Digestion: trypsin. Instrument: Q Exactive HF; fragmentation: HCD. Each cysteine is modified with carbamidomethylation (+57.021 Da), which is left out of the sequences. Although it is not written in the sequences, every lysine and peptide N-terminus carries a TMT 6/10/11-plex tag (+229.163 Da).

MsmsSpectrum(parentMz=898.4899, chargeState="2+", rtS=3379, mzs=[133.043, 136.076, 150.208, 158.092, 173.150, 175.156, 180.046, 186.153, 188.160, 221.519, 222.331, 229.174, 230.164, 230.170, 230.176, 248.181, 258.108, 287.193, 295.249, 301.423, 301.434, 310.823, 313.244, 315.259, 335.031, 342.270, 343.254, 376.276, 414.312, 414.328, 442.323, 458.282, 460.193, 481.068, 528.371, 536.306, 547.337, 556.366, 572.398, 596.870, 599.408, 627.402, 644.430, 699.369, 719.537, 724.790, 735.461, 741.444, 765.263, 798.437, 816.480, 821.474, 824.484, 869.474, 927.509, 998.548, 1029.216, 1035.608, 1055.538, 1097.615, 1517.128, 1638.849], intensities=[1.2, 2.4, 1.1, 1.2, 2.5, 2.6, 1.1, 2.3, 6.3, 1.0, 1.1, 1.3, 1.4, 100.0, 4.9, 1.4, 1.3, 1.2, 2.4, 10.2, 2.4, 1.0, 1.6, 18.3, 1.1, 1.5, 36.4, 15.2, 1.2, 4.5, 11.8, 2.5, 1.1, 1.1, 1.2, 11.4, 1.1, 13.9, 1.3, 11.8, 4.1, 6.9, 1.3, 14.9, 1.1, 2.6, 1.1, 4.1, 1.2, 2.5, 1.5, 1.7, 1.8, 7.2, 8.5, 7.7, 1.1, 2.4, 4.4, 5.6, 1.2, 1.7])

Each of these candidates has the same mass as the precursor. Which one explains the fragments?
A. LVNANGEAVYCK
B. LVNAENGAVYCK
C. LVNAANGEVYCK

LVNANGEAVYCK, option A. The b and y ion matches total 14 for A, 12 for B and 10 for C.

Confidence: 0.90
Peak identities: y1+ 376.276, y2+ 536.306, y3+ 699.369, y4+ 798.437, y5+ 869.474, y7+ 1055.538, b1+ 343.254, b2+ 442.323, b3+ 556.366, b4+ 627.402, b5+ 741.444, b7+ 927.509, b8+ 998.548, b9+ 1097.615, a1+ 315.259, a2+ 414.328, a3+ 528.371, a4+ 599.408, internal-GEA 258.108, immonium C(cam) 133.043, immonium Y 136.076, whole tag 230.170